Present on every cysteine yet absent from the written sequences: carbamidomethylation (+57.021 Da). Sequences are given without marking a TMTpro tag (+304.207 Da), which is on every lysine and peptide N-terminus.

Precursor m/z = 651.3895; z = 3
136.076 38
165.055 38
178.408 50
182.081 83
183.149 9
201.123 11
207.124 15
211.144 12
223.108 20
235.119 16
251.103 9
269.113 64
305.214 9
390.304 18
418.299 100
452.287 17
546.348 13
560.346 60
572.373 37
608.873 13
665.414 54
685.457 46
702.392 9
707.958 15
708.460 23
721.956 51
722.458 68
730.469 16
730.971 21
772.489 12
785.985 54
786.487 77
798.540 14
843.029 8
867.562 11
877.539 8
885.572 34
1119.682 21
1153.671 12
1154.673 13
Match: IPGLLSPHPLLQLSY [firm]
Molecular formula: C87[13C]7H151N19[15N]2O23
Bond coverage: 12 of 14
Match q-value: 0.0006
Protein match: Fatty acid synthase (FASN, P49327)
Protein positions: 1256-1270
Peptide ends: one end was not made by the enzyme
Order taken from the database: P2-G3, P7-H8
Labelled peaks:
136.076,imm(Y)
182.081,y1
183.149,int. PL-CO
201.123,int. LS
207.124,int. PH-CO
211.144,int. PL
235.119,int. PH
251.103,y2-H2O
269.113,y2
305.214,intact tag
390.304,a1
418.299,b1
452.287,int. PLLQ
560.346,b8(2+)
572.373,b3
608.873,b9(2+)
665.414,b10(2+)
685.457,b4
721.956,b11(2+)
722.458,b11(2+) M+1
785.985,b12(2+)
786.487,b12(2+) M+1
798.540,b5
867.562,b6-H2O
885.572,b6
1119.682,b8

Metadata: The sample under study is from Homo sapiens. Experimental condition: strain: HCT116; material: cell lysate; extract: soluble fraction after 48-58 °C heat gradient; multiplexed treatments: water control, O-acetyl-ADP-ribose, ADP-ribose, nicotinamide, NAD, AMP (1 mM each). The digestion used trypsin. Tandem mass spectra were obtained on Orbitrap Fusion Lumos by means of HCD fragmentation.